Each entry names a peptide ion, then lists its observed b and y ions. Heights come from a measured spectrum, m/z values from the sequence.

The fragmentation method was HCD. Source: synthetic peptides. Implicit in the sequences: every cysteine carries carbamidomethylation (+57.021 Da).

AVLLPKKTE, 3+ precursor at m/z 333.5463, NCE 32
148.060 10 "y1"
171.113 12 "b2"
249.108 8 "y2"
301.679 62 "y5^2+"
358.221 7 "y6^2+"
377.203 61 "y3"
414.763 2 "y7^2+"
505.298 36 "y4"
602.351 100 "y5"
715.435 13 "y6"
828.519 3 "y7"

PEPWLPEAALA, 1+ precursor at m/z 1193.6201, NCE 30
203.139 6 "y2"
227.103 47 "b2"
324.155 21 "b3"
510.235 60 "b4"
571.309 100 "y6"
623.319 76 "b5"
684.393 9 "y7"
920.451 13 "b8"
967.525 20 "y9"
991.488 23 "b9"

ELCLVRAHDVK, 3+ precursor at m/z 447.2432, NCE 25
147.113 16 "y1"
243.134 5 "b2"
246.181 76 "y2"
361.208 3 "y3"
363.206 21 "y6^2+"
403.165 1 "b3"
412.741 47 "y7^2+"
469.283 77 "y8^2+"
498.267 2 "y4"
547.774 7 "b9^2+"
549.298 100 "y9^2+"
569.304 3 "y5"
597.308 5 "b10^2+"
605.840 6 "y10^2+"

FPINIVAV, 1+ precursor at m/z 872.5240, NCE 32
189.123 4 "y2"
245.128 36 "b2"
288.192 7 "y3"
358.213 18 "b3"
472.255 100 "b4"
585.340 90 "b5"
684.408 40 "b6"
755.445 12 "b7"

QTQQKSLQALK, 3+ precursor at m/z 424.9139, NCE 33
147.113 100 "y1"
230.114 13 "b2"
230.150 1 "y4^2+"
260.197 40 "y2"
331.234 53 "y3"
358.172 14 "b3"
394.255 12 "y7^2+"
407.725 6 "b7^2+"
458.285 4 "y8^2+"
459.293 44 "y4"
486.231 2 "b4"
522.314 3 "y9^2+"
572.377 34 "y5"
572.838 7 "y10^2+"
659.409 75 "y6"
787.504 19 "y7"
915.562 7 "y8"

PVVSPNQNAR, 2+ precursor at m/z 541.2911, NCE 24
175.119 1 "y1"
197.128 64 "b2"
296.197 36 "b3"
350.180 8 "y6^2+"
360.199 1 "y3"
383.229 22 "b4"
393.696 3 "y7^2+"
443.230 8 "y8^2+"
492.765 2 "y9^2+"
602.300 2 "y5"
699.353 51 "y6"
786.385 73 "y7"
885.454 100 "y8"
984.522 9 "y9"

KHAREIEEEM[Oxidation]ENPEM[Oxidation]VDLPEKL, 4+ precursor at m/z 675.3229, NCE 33
132.102 7 "y1"
243.650 9 "y4^2+"
260.197 36 "y2"
266.161 6 "b2"
300.192 1 "y5^2+"
368.217 2 "b6^2+"
374.856 2 "b9^3+"
389.239 6 "y3"
423.868 4 "b10^3+"
432.738 5 "b7^2+"
466.882 5 "b11^3+"
480.757 3 "y8^2+"
486.292 82 "y4"
493.299 2 "b4"
497.259 11 "b8^2+"
504.896 11 "b12^3+"
537.247 5 "b13^3+"
561.781 35 "b9^2+"
580.262 2 "b14^3+"
593.805 27 "y10^2+"
599.376 27 "y5"
622.342 1 "b5"
635.298 35 "b10^2+"
650.826 2 "y11^2+"
699.820 31 "b11^2+"
714.403 23 "y6"
756.841 100 "b12^2+"
805.367 3 "b13^2+"
813.472 17 "y7"
856.397 3 "b21^3+"
857.396 3 "y21^3+"
864.469 7 "b7"
869.889 13 "b14^2+"
943.406 5 "b15^2+"
960.507 23 "y8"
993.511 6 "b8"
1050.454 4 "b17^2+"
1089.550 3 "y9"
1122.554 7 "b9"
1186.602 5 "y10"

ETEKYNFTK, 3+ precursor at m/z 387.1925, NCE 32
147.113 83 "y1"
198.118 10 "y3^2+"
231.098 6 "b2"
248.160 100 "y2"
395.229 67 "y3"
400.719 19 "y6^2+"
465.240 4 "y7^2+"
509.272 40 "y4"
515.764 4 "y8^2+"
672.335 65 "y5"
800.430 12 "y6"